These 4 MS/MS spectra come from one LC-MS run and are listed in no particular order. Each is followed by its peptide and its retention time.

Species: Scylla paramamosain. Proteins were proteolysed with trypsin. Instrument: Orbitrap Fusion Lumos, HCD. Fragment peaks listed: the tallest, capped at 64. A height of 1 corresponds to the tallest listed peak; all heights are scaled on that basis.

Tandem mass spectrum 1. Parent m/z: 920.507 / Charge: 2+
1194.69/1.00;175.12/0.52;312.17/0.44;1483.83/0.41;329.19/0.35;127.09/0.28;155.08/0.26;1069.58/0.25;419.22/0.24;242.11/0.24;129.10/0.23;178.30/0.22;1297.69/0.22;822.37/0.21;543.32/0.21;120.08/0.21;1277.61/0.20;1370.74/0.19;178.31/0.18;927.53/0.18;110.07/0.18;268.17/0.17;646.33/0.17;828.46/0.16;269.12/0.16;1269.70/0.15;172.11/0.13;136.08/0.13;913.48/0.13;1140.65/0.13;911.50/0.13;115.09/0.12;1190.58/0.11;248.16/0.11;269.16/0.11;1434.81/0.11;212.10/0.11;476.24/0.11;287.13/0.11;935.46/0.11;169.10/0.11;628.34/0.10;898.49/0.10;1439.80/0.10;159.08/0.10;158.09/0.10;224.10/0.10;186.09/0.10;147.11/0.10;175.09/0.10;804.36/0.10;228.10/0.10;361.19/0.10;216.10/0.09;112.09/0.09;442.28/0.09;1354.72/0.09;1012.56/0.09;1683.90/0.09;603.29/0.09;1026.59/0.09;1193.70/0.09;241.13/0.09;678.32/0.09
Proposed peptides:
1. GPSFTRPAVVGVQ[Deamidated]TLPGR: 0.98
Peak annotations:
| m/z | ion |
|---|---|
| 1194.69 | y12 |
| 175.12 | y1 |
| 312.17 | y3-17 |
| 329.19 | y3 |
| 127.09 | a2 |
| 155.08 | b2 |
| 1069.58 | b11 |
| 242.11 | b3 |
| 1297.69 | b13 |
| 543.32 | y5 |
| 120.08 | imm F |
| 927.53 | y9 |
| 268.17 | internal-PAV |
| 646.33 | b6 |
| 828.46 | y8 |
| 1269.70 | a13 |
| 913.48 | b9 |
| 911.50 | precursor-18(2+) |
| 1434.81 | y14-17 |
| 169.10 | internal-PA |
| 158.09 | y1-17 |
| 224.10 | b3-18 |
| 112.09 | imm R-17 |
| 442.28 | y4 |
| 1012.56 | b10 |
| 1026.59 | y10 |
RT (min): 34.7

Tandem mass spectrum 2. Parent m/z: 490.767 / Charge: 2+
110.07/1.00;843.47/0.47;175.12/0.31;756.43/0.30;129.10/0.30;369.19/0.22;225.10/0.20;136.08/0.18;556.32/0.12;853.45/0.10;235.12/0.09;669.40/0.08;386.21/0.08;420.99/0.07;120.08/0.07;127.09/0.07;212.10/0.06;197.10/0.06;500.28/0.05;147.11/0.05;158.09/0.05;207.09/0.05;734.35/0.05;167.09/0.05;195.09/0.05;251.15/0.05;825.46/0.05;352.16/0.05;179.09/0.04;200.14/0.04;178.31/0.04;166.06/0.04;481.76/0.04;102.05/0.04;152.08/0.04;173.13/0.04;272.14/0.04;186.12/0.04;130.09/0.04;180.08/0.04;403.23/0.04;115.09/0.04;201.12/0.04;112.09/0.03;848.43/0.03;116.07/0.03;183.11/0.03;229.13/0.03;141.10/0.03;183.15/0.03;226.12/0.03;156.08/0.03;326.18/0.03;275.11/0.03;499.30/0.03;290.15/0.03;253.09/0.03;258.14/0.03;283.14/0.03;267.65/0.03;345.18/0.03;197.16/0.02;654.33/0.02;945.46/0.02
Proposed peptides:
1. HSSLGLPNR: 0.99
Peak annotations:
| m/z | ion |
|---|---|
| 110.07 | imm H |
| 843.47 | y8 |
| 175.12 | y1 |
| 756.43 | y7 |
| 369.19 | y3-17 |
| 225.10 | b2 |
| 556.32 | y5 |
| 669.40 | y6 |
| 386.21 | y3 |
| 212.10 | internal-PN |
| 197.10 | a2 |
| 158.09 | y1-17 |
| 207.09 | b2-18 |
| 825.46 | y8-18 |
| 481.76 | precursor-18(2+) |
| 173.13 | internal-SL-28 |
| 272.14 | y2-17 |
| 201.12 | internal-SL |
| 112.09 | imm R-17 |
| 183.11 | internal-SL-18 |
| 499.30 | y4 |
| 258.14 | internal-SLG |
| 345.18 | internal-SSLG |
RT (min): 14.4

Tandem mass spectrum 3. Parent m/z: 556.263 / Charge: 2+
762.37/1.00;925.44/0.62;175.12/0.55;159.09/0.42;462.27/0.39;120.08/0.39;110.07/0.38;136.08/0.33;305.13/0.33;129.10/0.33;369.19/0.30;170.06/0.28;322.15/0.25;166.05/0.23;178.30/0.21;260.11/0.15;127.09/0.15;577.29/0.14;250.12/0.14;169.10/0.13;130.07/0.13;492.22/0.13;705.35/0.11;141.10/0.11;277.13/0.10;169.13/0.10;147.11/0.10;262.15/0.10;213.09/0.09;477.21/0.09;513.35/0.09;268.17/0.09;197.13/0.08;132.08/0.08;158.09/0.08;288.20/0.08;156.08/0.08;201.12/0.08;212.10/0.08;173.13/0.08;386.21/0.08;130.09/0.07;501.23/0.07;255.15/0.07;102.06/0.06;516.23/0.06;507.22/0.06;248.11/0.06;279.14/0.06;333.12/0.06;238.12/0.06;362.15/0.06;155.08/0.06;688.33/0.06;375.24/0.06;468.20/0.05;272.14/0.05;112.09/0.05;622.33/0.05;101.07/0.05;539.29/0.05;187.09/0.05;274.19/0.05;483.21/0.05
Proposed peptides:
1. WYGQDSTVR: 0.99
Peak annotations:
| m/z | ion |
|---|---|
| 762.37 | y7 |
| 925.44 | y8 |
| 175.12 | y1 |
| 159.09 | imm W |
| 462.27 | y4 |
| 136.08 | imm Y |
| 322.15 | a2 |
| 577.29 | y5 |
| 705.35 | y6 |
| 158.09 | y1-17 |
| 201.12 | internal-TV |
| 173.13 | internal-TV-28 |
| 688.33 | y6-17 |
| 375.24 | y3 |
| 112.09 | imm R-17 |
| 101.07 | imm Q |
| 274.19 | y2 |
RT (min): 18.3

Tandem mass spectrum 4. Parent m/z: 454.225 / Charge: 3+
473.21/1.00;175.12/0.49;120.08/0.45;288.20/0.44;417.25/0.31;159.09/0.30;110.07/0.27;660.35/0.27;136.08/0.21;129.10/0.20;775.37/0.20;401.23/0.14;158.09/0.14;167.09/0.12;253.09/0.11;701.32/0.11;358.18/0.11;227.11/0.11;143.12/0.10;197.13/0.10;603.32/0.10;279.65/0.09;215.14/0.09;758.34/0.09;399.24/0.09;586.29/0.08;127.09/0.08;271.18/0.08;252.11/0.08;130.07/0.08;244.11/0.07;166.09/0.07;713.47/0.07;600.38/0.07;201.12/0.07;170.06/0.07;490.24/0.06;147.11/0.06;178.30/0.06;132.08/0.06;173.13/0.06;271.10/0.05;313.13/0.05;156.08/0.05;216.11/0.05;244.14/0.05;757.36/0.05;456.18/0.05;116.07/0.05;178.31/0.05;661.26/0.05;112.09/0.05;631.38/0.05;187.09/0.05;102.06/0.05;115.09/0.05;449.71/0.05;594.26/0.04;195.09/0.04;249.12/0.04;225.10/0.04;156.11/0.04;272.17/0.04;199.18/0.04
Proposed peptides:
1. SRNDIDGWEIR: 0.99
Peak annotations:
| m/z | ion |
|---|---|
| 473.21 | b4 |
| 175.12 | y1 |
| 288.20 | y2 |
| 417.25 | y3 |
| 159.09 | imm W |
| 660.35 | y5 |
| 775.37 | y6 |
| 158.09 | y1-17 |
| 701.32 | b6 |
| 358.18 | b3 |
| 227.11 | b2-17 |
| 603.32 | y4 |
| 758.34 | b7 |
| 399.24 | y3-18 |
| 586.29 | b5 |
| 271.18 | y2-17 |
| 244.11 | internal-GW |
| 216.11 | internal-GW-28 |
| 244.14 | b2 |
| 757.36 | y6-18 |
| 456.18 | b4-17 |
| 112.09 | imm R-17 |
| 102.06 | imm E |
RT (min): 24.9